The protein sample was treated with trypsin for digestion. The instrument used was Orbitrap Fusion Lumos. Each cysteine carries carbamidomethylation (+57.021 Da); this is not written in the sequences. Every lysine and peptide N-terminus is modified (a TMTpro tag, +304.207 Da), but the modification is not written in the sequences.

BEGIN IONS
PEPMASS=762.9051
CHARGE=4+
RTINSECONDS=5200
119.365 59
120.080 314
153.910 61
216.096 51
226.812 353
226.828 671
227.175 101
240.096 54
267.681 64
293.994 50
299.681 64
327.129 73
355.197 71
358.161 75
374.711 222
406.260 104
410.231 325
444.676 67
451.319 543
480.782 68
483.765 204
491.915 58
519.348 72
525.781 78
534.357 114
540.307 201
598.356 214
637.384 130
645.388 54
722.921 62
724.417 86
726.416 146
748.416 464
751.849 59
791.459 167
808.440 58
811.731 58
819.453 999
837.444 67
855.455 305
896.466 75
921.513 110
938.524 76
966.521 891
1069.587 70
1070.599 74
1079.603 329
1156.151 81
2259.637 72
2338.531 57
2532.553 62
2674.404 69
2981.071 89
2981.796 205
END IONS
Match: TLNDAFIILDESQNTTIEQM(+15.99)K
Confidence: 0.99
Mods: oxidation on M20 | Formula: C120[13C]14H220N28[15N]4O45S | Calculated mass: 3047.5982 Da | Share of listed intensity explained: 58% | Backbone bonds with an ion: 11 of 20 | Measured neutral mass: 3047.591 Da | Order taken from the database: N3-D4, I8-T15, T16-I17
Marked peaks:
mz,ion
120.080,F immonium
216.096,int SQ
227.175,int II
267.681,y2-CH4SO++
299.681,y2++
355.197,y3-NH3++
358.161,int LDE
406.260,b1
451.319,y1
519.348,b2
534.357,y2-CH4SO
598.356,y2
726.416,y3
748.416,b4
791.459,a5
819.453,b5
837.444,y4-H2O
855.455,y4
938.524,a6
966.521,b6
1069.587,y6
1070.599,y6 isotope
1079.603,b7